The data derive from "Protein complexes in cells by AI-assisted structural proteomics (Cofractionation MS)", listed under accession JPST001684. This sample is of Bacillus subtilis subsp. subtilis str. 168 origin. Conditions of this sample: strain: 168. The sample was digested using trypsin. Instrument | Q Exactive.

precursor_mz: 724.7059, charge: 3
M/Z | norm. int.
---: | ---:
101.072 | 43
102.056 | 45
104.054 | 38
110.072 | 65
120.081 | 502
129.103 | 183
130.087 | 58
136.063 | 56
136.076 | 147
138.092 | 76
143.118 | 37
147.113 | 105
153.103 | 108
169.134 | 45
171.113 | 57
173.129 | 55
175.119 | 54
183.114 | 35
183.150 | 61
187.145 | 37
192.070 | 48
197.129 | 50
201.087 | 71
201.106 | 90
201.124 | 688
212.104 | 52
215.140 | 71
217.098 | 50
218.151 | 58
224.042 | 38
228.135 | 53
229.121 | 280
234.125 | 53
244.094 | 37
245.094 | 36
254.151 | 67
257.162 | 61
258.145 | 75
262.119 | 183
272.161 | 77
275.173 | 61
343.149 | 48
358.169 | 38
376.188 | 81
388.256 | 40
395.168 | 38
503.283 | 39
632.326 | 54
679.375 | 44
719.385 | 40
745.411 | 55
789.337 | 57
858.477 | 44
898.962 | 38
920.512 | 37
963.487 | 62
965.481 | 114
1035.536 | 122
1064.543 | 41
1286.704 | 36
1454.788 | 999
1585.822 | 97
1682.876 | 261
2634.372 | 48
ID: DIFNPMPAGKDQLLEDIQK (near certain, 99%)
Elemental formula: C96H154N24O31S
Calculated mass: 2171.0933 Da
Error: +1.2 ppm
Share of listed intensity explained: 68%
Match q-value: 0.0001
Taxon: Bacillus subtilis
Precursor neutral mass: 2171.096 Da
Order not fixed by the main ion series: D1-I2, G9-L13
Peak identities: immonium Q 101.07, immonium E 102.06, immonium M 104.05, immonium F 120.08, y1-H2O 129.10, y1-NH3 130.09, y2(2+) 138.09, y1 147.11, a2 201.12, internal NP 212.10, b2 229.12, internal FN-CO 234.13, internal DQ 244.09, y2-H2O 257.16, y2-NH3 258.15, internal FN 262.12, y2 275.17, b3 376.19, y3 388.26, y4 503.28, y5 632.33, y12(2+) 679.38, y13-NH3(2+) 719.39, y6 745.41, y16(2+) 898.96, y17-H2O(2+) 963.49, y11 1286.70, y13 1454.79, y14 1585.82, y15 1682.88